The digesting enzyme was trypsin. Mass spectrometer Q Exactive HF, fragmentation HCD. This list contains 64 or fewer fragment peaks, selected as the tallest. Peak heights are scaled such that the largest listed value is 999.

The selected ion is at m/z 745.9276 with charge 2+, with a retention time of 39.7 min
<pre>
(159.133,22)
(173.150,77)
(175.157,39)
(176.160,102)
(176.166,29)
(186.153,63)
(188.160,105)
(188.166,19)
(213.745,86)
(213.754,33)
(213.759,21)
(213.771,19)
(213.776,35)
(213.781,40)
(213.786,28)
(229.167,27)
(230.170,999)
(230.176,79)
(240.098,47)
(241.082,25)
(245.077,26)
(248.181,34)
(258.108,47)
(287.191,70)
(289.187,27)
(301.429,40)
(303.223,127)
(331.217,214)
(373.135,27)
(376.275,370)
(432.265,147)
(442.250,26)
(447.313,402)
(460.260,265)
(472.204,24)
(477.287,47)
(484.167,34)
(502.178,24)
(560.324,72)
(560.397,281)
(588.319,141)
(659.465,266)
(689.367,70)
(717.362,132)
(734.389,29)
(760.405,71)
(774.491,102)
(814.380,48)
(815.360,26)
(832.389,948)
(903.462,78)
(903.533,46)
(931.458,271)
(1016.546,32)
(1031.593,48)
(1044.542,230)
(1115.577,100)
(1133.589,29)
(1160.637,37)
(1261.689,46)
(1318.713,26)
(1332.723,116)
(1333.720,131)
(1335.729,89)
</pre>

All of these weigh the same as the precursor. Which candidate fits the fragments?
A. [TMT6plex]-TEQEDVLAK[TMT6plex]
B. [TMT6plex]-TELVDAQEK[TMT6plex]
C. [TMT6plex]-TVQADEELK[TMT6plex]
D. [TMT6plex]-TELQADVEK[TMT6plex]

Candidate A, [TMT6plex]-TEQEDVLAK[TMT6plex].

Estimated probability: 99%
Fragment ions:
ion	m/z
cleaved tag	230.17
int EQ-H2O	240.10
int ED	245.08
int EQ	258.11
a1	303.22
b1	331.22
int QED	373.14
y1	376.28
a2	432.27
b2-H2O	442.25
y2	447.31
b2	460.26
int QEDV	472.20
int EQED	502.18
a3	560.32
y3	560.40
b3	588.32
y4	659.47
a4	689.37
b4	717.36
y5	774.49
b5-H2O	814.38
b5-NH3	815.36
b5	832.39
a6	903.46
y6	903.53
b6	931.46
a7	1016.55
y7	1031.59
b7	1044.54
b8	1115.58
y8	1160.64